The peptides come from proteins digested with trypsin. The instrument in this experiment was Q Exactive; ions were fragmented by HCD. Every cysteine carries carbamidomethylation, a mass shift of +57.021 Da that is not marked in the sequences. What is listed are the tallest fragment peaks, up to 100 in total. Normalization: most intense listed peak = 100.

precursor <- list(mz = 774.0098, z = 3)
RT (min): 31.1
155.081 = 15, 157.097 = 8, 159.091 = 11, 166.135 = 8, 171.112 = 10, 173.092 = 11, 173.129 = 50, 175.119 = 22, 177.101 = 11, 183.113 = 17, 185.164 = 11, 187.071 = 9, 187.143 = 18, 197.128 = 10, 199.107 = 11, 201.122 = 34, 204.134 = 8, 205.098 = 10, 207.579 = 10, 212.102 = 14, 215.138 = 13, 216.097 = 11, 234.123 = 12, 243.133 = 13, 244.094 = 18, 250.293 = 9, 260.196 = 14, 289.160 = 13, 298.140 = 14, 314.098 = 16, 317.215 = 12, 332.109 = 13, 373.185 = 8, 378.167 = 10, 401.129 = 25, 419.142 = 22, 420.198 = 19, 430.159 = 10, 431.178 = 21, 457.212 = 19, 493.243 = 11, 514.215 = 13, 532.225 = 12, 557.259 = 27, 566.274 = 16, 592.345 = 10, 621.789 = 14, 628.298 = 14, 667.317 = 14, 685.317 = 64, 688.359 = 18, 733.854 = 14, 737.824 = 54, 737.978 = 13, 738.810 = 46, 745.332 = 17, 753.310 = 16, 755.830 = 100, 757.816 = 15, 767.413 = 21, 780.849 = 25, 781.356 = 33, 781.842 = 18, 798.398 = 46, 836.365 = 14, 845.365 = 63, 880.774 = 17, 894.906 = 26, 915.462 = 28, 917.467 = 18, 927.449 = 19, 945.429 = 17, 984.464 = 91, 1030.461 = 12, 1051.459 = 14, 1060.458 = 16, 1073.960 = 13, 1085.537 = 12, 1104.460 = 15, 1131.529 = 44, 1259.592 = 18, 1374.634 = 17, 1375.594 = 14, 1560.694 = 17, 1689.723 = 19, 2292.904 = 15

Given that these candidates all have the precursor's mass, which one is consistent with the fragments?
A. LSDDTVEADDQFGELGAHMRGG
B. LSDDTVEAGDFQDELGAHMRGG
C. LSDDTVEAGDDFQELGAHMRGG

A
b and y ion matches: 23 for A, 18 for B and 18 for C.

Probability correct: 99%
Peak identities: 289.160 = y3, 420.198 = y4, 557.259 = y5, 628.298 = y6, 685.317 = y7, 798.398 = y8, 927.449 = y9, 984.464 = y10, 1131.529 = y11, 566.274 = y11^2+, 1259.592 = y12, 1374.634 = y13, 745.332 = y14^2+, 1560.694 = y15, 780.849 = y15^2+, 1689.723 = y16, 845.365 = y16^2+, 894.906 = y17^2+, 945.429 = y18^2+, 1060.458 = y20^2+, 201.122 = b2, 431.178 = b4, 532.225 = b5, 621.789 = y12-17^2+, 836.365 = y16-18^2+, 1051.459 = y20-18^2+, 183.113 = b2-18, 298.140 = b3-18, 514.215 = b5-18, 173.129 = a2, 171.112 = internal LG, 177.101 = internal FG-28, 187.071 = internal AD, 205.098 = internal FG, 215.138 = internal EL-28, 216.097 = internal DQ-28, 243.133 = internal EL, 244.094 = internal DQ, 314.098 = internal DDT-18, 332.109 = internal DDT, 419.142 = internal SDDT, 430.159 = internal ADDQ, 781.356 = y15^2+ M+1